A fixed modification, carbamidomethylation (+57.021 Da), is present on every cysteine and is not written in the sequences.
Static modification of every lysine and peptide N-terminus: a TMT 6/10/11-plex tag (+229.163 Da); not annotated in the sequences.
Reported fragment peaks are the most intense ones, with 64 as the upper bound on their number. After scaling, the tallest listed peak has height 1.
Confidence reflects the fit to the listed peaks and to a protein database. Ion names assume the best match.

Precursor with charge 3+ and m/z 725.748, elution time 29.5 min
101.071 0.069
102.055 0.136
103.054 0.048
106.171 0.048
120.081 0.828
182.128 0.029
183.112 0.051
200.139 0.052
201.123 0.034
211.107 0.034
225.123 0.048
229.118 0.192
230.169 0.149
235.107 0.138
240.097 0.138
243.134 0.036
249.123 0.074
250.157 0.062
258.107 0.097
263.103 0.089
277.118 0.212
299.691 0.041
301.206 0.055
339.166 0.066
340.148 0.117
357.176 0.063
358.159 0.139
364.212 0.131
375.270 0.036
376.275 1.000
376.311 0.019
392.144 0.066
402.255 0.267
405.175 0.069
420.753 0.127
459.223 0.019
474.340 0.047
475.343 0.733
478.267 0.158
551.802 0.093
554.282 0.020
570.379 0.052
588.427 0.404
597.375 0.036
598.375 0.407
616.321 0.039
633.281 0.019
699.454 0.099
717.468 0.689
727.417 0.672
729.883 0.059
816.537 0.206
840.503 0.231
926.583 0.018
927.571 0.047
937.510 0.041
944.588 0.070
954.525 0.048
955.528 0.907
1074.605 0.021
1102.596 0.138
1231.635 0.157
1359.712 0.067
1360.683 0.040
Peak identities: 376.275 [y1]; 475.343 [y2]; 588.427 [y3]; 717.468 [y4]; 816.537 [y5]; 944.588 [y6]; 301.206 [b1]; 402.255 [b2]; 598.375 [b4]; 727.417 [b5]; 840.503 [b6]; 955.528 [b7]; 1102.596 [b8]; 1231.635 [b9]; 699.454 [y4-H2O]; 926.583 [y6-H2O]; 927.571 [y6-NH3]; 937.510 [b7-H2O]; 570.379 [a4]; 1074.605 [a8]; 201.123 [int VE-CO]; 211.107 [int VE-H2O]; 225.123 [int EL-H2O]; 229.118 [int VE]; 235.107 [int DF-CO]; 240.097 [int EQ-H2O]; 243.134 [int EL]; 249.123 [int FE-CO]; 258.107 [int EQ]; 263.103 [int DF]; 277.118 [int FE]; 339.166 [int EQV-H2O]; 340.148 [int ELD-H2O]; 357.176 [int EQV]; 358.159 [int ELD]; 392.144 [int DFE]; 405.175 [int FEQ]; 554.282 [int PVELD]; 101.071 [imm(Q)]; 102.055 [imm(E)]; 120.081 [imm(F)]; 230.169 [whole tag]
Leading candidate: ATPVELDFEQVELVK (secure)
PTMs: only the fixed ones
Molecular formula: C94[13C]8H165N19[15N]2O30
Share of listed intensity explained: 88%
Backbone bonds with an ion: 13 of 14
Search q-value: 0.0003
From protein: Transcription termination/antitermination protein NusG (nusG, A0A222EX79)
Organism: Qipengyuania flava
Observed mass: 2174.222 Da
Stretches of unproven order: P3-V4

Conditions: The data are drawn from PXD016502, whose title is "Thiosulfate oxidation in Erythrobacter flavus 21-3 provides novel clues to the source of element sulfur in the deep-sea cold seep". The sample comes from Qipengyuania flava. The study asks how the cold-seep bacterium Erythrobacter flavus 21-3, which lacks the Sox complex, oxidises thiosulfate and makes zero-valent sulfur. TMT proteomics compared cells grown in 2216E medium with or without 40 mM thiosulfate, harvested at 18 h and 36 h, in three biological replicates. Candidate genes were then tested with knockout mutants. Sample details: strain: 21-3; genome: CP032228; material: cells; genotype: wild type; medium: 2216E marine broth in artificial seawater. For digestion, trypsin was used. Tandem mass spectra were obtained on Q Exactive Plus by means of HCD fragmentation.